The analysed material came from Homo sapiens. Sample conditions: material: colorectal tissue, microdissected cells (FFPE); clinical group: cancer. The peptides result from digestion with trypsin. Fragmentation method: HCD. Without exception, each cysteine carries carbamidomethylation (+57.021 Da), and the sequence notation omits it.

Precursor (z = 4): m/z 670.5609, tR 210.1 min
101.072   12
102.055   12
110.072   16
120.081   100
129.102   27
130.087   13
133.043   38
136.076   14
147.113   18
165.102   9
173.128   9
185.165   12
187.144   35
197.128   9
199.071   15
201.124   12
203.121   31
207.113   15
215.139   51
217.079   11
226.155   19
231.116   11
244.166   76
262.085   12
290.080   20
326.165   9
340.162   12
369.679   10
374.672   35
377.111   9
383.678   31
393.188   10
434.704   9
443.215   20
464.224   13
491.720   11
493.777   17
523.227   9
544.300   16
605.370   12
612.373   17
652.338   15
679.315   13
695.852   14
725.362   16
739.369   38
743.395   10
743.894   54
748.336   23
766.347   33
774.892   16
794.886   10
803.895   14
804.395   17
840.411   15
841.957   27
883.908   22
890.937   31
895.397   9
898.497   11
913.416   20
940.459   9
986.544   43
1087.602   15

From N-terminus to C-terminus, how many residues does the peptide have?
Its length is 24 residues.

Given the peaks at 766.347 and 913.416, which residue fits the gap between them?
A difference of 147.069 is observed; it matches phenylalanine (F), residue mass 147.068.

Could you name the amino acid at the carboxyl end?
Residue: lysine (K).

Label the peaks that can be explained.
y1 = 147.11, y2 = 244.17, y5 = 605.37, y8 = 986.54, y8^2 = 493.78, y9 = 1087.60, y9^2 = 544.30, y11^2 = 652.34, y12^2 = 695.85, y13^2 = 739.37, y14^2 = 803.90, y15^2 = 883.91, b4 = 393.19, b5 = 464.22, b7 = 679.32, b7^2 = 340.16, b8 = 766.35, b8^2 = 383.68, b9 = 913.42, y1-18 = 129.10, y1-17 = 130.09, y2-18 = 226.16, y14-18^2 = 794.89, b8-18 = 748.34, b8-18^2 = 374.67, b9-18 = 895.40, internal-TL-28 = 187.14, internal-TL-18 = 197.13, internal-TL = 215.14, internal-CE-28 = 262.09, internal-CE = 290.08, internal-CES = 377.11, imm. Q = 101.07, imm. E = 102.06, imm. H = 110.07, imm. F = 120.08, imm. C(cam) = 133.04, y14^2+i = 804.40

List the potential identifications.
PSAHASQSFCESSSETPFHFTLPK (confident, 99%)